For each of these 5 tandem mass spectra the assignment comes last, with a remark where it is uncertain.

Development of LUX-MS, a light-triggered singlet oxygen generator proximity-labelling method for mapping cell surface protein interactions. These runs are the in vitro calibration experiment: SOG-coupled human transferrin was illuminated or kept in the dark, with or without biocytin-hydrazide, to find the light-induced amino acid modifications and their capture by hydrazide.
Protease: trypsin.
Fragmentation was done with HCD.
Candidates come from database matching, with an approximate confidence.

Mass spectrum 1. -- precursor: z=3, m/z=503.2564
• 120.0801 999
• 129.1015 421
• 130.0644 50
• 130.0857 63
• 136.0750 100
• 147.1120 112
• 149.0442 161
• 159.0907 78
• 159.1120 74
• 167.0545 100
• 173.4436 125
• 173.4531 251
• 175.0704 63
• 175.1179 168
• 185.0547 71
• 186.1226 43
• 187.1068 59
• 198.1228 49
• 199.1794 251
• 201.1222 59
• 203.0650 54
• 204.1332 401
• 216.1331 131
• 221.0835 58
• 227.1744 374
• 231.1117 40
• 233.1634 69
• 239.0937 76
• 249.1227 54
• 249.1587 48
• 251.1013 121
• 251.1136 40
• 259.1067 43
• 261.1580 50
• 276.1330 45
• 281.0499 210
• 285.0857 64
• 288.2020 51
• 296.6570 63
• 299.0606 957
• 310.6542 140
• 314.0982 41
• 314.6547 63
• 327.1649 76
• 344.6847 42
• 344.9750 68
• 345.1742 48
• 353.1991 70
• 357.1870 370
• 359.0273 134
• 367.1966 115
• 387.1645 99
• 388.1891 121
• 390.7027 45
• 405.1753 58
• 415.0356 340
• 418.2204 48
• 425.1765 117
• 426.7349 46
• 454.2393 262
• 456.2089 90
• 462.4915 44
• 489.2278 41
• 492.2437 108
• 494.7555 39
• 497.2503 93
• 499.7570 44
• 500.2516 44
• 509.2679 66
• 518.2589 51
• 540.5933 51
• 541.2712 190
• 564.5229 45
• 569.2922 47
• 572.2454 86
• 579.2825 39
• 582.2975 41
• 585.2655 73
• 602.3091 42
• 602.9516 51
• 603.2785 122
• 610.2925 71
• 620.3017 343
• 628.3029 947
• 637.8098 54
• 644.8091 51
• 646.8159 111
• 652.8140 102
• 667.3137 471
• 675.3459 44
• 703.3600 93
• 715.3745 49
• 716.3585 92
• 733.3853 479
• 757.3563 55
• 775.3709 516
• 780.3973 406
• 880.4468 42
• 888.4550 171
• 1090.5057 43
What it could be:
- SKEFQLFSSPH[+15.9949]GK, probability 0.80
- SKEFQLFSSP[+15.9949]HGK, probability 0.10
Precursor neutral mass: 1506.747 Da
Peak assignments for the first candidate: 147.1120 y1, 204.1332 y2, 357.1870 y3, 454.2393 y4, 541.2712 y5, 628.3029 y6, 314.6547 y6^2, 775.3709 y7, 388.1891 y7^2, 888.4550 y8, 582.2975 y10^2, 646.8159 y11^2, 216.1331 b2, 345.1742 b3, 492.2437 b4, 620.3017 b5, 310.6542 b5^2, 733.3853 b6, 367.1966 b6^2, 880.4468 b7, 652.8140 b11^2, 129.1015 y1-H2O, 130.0857 y1-NH3, 186.1226 y2-H2O, 187.1068 y2-NH3, 610.2925 y6-H2O, 757.3563 y7-H2O, 499.7570 y9-H2O^2, 500.2516 y9-NH3^2, 637.8098 y11-H2O^2, 198.1228 b2-H2O, 327.1649 b3-H2O, 603.2785 b5-NH3, 715.3745 b6-H2O, 716.3585 b6-NH3, 497.2503 parent-H2O^3, 175.0704 internal SS, 233.1634 internal LF-CO, 251.1136 internal PH[+15.9949], 261.1580 internal LF, 276.1330 internal FQ, 387.1645 internal EFQ-H2O, 405.1753 internal EFQ, 425.1765 internal SSPH[+15.9949], 518.2589 internal EFQL, 120.0801 immonium F

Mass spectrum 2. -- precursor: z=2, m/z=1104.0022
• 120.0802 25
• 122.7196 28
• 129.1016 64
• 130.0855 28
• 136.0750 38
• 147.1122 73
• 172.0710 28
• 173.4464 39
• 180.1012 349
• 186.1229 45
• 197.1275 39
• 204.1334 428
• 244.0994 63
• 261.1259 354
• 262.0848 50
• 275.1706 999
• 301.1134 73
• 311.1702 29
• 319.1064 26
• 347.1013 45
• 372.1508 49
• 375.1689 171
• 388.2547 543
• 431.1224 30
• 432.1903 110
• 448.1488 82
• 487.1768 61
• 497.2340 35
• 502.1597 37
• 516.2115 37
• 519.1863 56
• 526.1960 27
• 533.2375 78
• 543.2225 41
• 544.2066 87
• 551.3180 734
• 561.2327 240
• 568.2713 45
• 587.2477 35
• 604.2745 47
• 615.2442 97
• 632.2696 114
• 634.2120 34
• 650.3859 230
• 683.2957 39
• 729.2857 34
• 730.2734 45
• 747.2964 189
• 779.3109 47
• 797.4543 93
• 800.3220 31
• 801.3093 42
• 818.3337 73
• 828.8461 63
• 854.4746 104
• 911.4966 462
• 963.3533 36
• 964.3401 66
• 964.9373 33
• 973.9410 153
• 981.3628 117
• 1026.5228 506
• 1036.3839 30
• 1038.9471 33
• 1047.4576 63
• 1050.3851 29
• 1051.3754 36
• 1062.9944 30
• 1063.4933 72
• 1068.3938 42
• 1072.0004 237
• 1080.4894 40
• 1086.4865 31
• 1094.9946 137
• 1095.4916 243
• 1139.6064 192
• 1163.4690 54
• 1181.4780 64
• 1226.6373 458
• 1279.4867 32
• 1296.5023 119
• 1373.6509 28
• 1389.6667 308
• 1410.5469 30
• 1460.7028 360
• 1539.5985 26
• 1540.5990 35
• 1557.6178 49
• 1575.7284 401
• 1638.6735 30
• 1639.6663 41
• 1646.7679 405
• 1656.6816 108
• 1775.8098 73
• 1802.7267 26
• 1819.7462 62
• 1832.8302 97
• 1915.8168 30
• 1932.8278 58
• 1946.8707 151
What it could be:
- IM[+15.9949]NGEADAM[+31.9898]SLDGGFVYIAGK, probability 0.90
Chemical formula: C94H147N23O34S2; Precursor neutral mass: 2205.990 Da; Residues the ladder does not order: none
Peak assignments: 147.1122 y1, 204.1334 y2, 275.1706 y3, 388.2547 y4, 551.3180 y5, 650.3859 y6, 797.4543 y7, 854.4746 y8, 911.4966 y9, 1026.5228 y10, 1139.6064 y11, 1226.6373 y12, 1389.6667 y13, 1460.7028 y14, 1575.7284 y15, 1646.7679 y16, 1775.8098 y17, 1832.8302 y18, 1946.8707 y19, 973.9410 y19^2, 1047.4576 y20^2, 261.1259 b2, 375.1689 b3, 432.1903 b4, 561.2327 b5, 632.2696 b6, 747.2964 b7, 818.3337 b8, 981.3628 b9, 1068.3938 b10, 1181.4780 b11, 1296.5023 b12, 1410.5469 b14, 1557.6178 b15, 1656.6816 b16, 1819.7462 b17, 1932.8278 b18, 129.1016 y1-H2O, 130.0855 y1-NH3, 186.1229 y2-H2O, 964.9373 y19-H2O^2, 1038.9471 y20-NH3^2, 197.1275 b2-CH4SO, 311.1702 b3-CH4SO, 497.2340 b5-CH4SO, 543.2225 b5-H2O, 544.2066 b5-NH3, 568.2713 b6-CH4SO, 615.2442 b6-NH3, 683.2957 b7-CH4SO, 729.2857 b7-H2O, 730.2734 b7-NH3, 800.3220 b8-H2O, 801.3093 b8-NH3, 963.3533 b9-H2O, 964.3401 b9-NH3, 1050.3851 b10-H2O, 1051.3754 b10-NH3, 1163.4690 b11-H2O, 1279.4867 b12-NH3, 1539.5985 b15-H2O, 1540.5990 b15-NH3, 1638.6735 b16-H2O, 1639.6663 b16-NH3, 1802.7267 b17-NH3, 1915.8168 b18-NH3, 533.2375 a5, 604.2745 a6, 1072.0004 parent-CH4SO^2, 1094.9946 parent-H2O^2, 1095.4916 parent-NH3^2, 172.0710 internal NG, 262.0848 internal M[+15.9949]N, 301.1134 internal NGE, 319.1064 internal M[+15.9949]NG, 372.1508 internal NGEA, 448.1488 internal M[+15.9949]NGE, 120.0802 immonium F, 136.0750 immonium Y

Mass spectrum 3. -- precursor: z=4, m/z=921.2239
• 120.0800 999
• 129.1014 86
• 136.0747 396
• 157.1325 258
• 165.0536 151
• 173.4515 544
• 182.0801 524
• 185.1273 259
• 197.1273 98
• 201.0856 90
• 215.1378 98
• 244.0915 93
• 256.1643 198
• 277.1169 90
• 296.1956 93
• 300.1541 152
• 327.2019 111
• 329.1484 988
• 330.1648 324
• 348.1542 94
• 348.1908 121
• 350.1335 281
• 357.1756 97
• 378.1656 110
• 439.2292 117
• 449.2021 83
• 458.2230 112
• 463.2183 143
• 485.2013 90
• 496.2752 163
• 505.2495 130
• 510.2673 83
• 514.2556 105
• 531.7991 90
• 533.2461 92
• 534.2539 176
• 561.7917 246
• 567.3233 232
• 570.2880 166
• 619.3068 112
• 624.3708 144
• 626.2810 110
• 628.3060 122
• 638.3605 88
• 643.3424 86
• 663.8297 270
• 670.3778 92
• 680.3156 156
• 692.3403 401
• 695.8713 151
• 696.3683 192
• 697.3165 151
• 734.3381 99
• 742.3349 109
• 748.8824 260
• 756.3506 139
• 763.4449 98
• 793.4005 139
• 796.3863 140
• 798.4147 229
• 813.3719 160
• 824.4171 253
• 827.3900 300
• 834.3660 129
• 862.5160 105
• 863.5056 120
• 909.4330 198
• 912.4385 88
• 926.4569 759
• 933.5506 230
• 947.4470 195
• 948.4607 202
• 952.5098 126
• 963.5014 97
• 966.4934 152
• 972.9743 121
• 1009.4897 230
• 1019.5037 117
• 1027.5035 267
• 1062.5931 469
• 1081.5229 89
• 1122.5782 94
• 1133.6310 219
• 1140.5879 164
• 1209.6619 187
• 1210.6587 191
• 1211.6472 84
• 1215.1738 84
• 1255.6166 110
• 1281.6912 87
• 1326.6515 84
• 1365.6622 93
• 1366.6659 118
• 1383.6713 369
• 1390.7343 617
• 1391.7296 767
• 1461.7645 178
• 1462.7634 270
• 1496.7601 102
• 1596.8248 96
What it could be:
- AIAANEADAVTLDAGLVYDAYLAPNNLKPVVAEFY, probability 0.99
Chemical formula: C169H257N39O53; Precursor neutral mass: 3680.866 Da; Cleavage: one end was not made by the enzyme; Residues the ladder does not order: A1-I2, N5-E6, A7-D8, V17-L22, P24-L27, P29-E33
Peak assignments: 182.0801 y1, 329.1484 y2, 824.4171 y7, 952.5098 y8, 1390.7343 y12, 695.8713 y12^2, 1461.7645 y13, 185.1273 b2, 256.1643 b3, 327.2019 b4, 570.2880 b6, 756.3506 b8, 827.3900 b9, 926.4569 b10, 1027.5035 b11, 1140.5879 b12, 1255.6166 b13, 1326.6515 b14, 1383.6713 b15, 1496.7601 b16, 909.4330 b10-NH3, 1009.4897 b11-H2O, 1122.5782 b12-H2O, 1365.6622 b15-H2O, 157.1325 a2, 197.1273 internal PV, 201.0856 internal EA, 215.1378 internal TL, 244.0915 internal NE, 277.1169 internal EF, 296.1956 internal PVV, 300.1541 internal LDA, 330.1648 internal TLD, 348.1542 internal AEF, 348.1908 internal AYL, 350.1335 internal YDA, 357.1756 internal ADAV, 378.1656 internal VYD, 439.2292 internal PNNL, 449.2021 internal VYDA, 463.2183 internal DAYL, 496.2752 internal PVVAE, 567.3233 internal PNNLK, 643.3424 internal PVVAEF, 120.0800 immonium F, 136.0747 immonium Y, 696.3683 y12^2 isotope, 1366.6659 b15-H2O isotope, 1391.7296 y12 isotope, 1462.7634 y13 isotope

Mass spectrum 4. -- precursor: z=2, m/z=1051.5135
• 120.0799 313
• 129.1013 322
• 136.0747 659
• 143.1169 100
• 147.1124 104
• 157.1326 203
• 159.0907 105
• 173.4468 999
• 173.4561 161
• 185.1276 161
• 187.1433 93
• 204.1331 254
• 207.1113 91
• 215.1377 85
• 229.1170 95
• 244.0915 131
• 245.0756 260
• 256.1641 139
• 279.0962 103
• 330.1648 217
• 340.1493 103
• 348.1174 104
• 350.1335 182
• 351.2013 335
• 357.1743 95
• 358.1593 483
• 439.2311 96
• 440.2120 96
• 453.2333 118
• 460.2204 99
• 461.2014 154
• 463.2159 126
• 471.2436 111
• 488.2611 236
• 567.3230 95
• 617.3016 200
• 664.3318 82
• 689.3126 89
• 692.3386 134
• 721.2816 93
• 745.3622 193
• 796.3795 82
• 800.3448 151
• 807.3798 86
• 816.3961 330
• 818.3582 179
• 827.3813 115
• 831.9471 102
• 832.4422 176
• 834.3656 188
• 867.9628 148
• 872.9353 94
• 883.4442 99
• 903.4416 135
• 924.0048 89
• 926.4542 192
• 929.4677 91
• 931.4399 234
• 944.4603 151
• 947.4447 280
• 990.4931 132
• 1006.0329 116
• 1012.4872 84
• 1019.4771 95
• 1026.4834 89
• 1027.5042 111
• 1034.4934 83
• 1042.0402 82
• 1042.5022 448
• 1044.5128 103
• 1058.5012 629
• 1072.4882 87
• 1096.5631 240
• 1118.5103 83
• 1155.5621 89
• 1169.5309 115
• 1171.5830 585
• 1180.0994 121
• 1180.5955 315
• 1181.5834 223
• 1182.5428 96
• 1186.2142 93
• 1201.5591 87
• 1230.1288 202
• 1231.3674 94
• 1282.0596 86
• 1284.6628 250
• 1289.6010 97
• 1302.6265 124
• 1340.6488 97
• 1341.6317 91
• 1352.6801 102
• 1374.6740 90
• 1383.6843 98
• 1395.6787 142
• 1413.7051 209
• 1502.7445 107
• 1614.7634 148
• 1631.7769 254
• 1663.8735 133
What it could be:
- EDLIW[+31.9898]ELLNQAQEHFGK, probability 0.90
Chemical formula: C94H140N24O31; Precursor neutral mass: 2101.012 Da; Residues the ladder does not order: E1-D2
Peak assignments: 147.1124 y1, 204.1331 y2, 351.2013 y3, 488.2611 y4, 617.3016 y5, 745.3622 y6, 816.3961 y7, 944.4603 y8, 1058.5012 y9, 1171.5830 y10, 1284.6628 y11, 1413.7051 y12, 1631.7769 y13, 872.9353 y14^2, 929.4677 y15^2, 245.0756 b2, 358.1593 b3, 471.2436 b4, 689.3126 b5, 818.3582 b6, 931.4399 b7, 1044.5128 b8, 1614.7634 b13, 129.1013 y1-H2O, 926.4542 y8-H2O, 807.3798 y13-H2O^2, 340.1493 b3-H2O, 453.2333 b4-H2O, 800.3448 b6-H2O, 1340.6488 b11-NH3, 330.1648 a3, 903.4416 a7, 1042.5022 parent-H2O^2, 229.1170 internal DL, 348.1174 internal W[+31.9898]E, 461.2014 internal IW[+31.9898]E, 120.0799 immonium F, 159.0907 immonium W

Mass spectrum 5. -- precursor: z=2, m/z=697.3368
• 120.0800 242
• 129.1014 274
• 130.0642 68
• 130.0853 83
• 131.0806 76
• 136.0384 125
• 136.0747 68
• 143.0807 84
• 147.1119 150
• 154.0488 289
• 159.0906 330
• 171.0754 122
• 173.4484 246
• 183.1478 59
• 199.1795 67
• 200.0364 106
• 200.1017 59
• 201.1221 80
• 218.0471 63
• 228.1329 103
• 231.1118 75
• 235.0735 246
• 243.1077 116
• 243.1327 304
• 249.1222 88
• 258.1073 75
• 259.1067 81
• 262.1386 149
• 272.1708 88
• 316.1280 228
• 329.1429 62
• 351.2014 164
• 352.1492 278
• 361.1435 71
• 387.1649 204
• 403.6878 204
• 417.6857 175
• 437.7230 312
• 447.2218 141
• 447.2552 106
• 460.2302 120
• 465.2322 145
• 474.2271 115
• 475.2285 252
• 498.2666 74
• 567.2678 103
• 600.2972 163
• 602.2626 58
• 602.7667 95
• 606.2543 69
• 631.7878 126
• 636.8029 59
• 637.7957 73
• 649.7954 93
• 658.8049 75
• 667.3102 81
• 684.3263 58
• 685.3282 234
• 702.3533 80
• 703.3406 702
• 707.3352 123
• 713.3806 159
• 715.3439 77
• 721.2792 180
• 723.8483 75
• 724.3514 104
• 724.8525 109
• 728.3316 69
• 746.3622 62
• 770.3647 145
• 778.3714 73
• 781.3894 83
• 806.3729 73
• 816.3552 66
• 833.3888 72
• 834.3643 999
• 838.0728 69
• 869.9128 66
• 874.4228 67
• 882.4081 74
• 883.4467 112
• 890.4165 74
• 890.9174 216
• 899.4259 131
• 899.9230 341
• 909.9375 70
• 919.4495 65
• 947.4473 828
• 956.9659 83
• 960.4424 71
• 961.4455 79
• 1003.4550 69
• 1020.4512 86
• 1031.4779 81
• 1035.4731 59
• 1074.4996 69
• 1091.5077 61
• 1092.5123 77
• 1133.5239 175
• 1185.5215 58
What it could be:
- SM[+15.9949]GGKEDLIWEL, probability 0.99
Chemical formula: C61H96N14O21S; Precursor neutral mass: 1392.659 Da; Cleavage: one end was not made by the enzyme; Residues the ladder does not order: S1-M2, G3-E6
Peak assignments: 447.2218 y3, 235.0735 b2, 606.2543 b6, 721.2792 b7, 361.1435 b7^2, 834.3643 b8, 417.6857 b8^2, 947.4473 b9, 474.2271 b9^2, 1133.5239 b10, 567.2678 b10^2, 631.7878 b11^2, 243.1327 y2-H2O, 171.0754 b2-CH4SO, 770.3647 b8-CH4SO, 816.3552 b8-H2O, 883.4467 b9-CH4SO, 806.3729 a8, 919.4495 a9, 159.0906 immonium W